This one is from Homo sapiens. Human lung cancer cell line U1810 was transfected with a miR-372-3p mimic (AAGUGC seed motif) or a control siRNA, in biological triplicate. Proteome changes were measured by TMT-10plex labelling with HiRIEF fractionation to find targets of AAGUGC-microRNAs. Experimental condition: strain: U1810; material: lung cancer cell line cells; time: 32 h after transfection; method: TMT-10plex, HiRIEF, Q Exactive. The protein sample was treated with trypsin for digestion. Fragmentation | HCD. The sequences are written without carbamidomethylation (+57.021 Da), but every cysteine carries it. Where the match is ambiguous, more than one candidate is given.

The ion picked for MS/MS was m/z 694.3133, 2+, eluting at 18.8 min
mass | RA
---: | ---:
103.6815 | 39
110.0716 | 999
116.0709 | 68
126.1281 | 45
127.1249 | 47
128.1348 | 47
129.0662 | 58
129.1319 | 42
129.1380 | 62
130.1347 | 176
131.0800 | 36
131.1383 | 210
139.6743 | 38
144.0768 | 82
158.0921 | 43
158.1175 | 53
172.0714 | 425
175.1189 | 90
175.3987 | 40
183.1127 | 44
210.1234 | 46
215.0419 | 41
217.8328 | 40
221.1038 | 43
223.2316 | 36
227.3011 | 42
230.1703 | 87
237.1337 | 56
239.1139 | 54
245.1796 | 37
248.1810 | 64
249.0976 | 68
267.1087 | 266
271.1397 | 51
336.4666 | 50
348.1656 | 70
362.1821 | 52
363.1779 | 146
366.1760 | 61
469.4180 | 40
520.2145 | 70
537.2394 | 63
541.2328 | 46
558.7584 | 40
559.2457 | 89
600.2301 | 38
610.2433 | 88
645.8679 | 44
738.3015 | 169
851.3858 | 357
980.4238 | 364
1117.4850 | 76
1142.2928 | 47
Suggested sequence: (carb)-QVHEIQSCMGR - 99%
Modifications: carbamylation on the N-terminus
Formula: C54H90N20O19S2
Mass error: -0.9 ppm
Explained intensity: 67%
Protein: Golgi SNAP receptor complex member 2 (GOSR2, O14653)
Position in protein: 11-21
Fragment matches: 175.1189 = y1, 363.1779 = y3, 610.2433 = y5, 738.3015 = y6, 851.3858 = y7, 980.4238 = y8, 1117.4850 = y9, 559.2457 = y9 2+, 172.0714 = b1, 271.1397 = b2, 537.2394 = b4, 158.0921 = y1-NH3, 520.2145 = b4-NH3, 144.0768 = a1, 237.1337 = VH internal, 239.1139 = HE-CO internal, 249.0976 = HE-H2O internal, 267.1087 = HE internal, 348.1656 = VHE-H2O internal, 366.1760 = VHE internal, 110.0716 = imm H